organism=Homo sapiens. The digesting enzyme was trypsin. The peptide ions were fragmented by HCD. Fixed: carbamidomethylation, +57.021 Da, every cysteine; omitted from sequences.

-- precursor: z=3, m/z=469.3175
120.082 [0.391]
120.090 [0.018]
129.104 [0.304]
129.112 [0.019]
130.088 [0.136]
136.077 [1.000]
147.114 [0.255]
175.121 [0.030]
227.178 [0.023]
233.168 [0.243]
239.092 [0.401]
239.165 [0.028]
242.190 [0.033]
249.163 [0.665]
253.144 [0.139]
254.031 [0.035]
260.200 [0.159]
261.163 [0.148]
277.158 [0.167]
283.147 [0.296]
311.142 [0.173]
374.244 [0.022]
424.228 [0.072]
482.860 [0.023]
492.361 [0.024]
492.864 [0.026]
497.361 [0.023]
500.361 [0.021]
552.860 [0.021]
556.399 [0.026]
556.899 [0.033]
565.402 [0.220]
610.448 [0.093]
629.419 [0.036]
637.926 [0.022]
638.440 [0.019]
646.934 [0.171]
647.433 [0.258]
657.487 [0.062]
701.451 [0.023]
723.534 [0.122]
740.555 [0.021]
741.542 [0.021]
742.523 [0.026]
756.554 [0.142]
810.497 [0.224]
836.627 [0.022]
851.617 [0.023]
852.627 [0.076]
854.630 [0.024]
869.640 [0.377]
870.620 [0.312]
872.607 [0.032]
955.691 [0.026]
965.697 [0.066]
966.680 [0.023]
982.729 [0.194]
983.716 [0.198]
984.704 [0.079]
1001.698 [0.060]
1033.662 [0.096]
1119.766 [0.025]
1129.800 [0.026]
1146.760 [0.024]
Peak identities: 147.11: y1, 260.20: y2, 657.49: y5, 756.55: y6, 869.64: y7, 982.73: y8, 1129.80: y9, 565.40: y9^2, 646.93: y10^2, 277.16: b2, 424.23: b3, 1146.76: b9, 129.10: y1-H2O, 130.09: y1-NH3, 242.19: y2-H2O, 965.70: y8-NH3, 249.16: a2, 227.18: int(LL), 233.17: int(FL-CO), 261.16: int(FL), 283.15: int(YF-CO), 311.14: int(YF), 497.36: int(VRIK), 120.08: F immonium, 136.08: Y immonium, 647.43: y10^2 isotope
Putative IDs:
* IYFLLVRIKIK: very high
Elemental formula: C71H120N16O13; Explained intensity: 70%; Backbone bonds with an ion: 8 of 10; Observed mass: 1404.931 Da; Residues the ladder does not order: R7-K9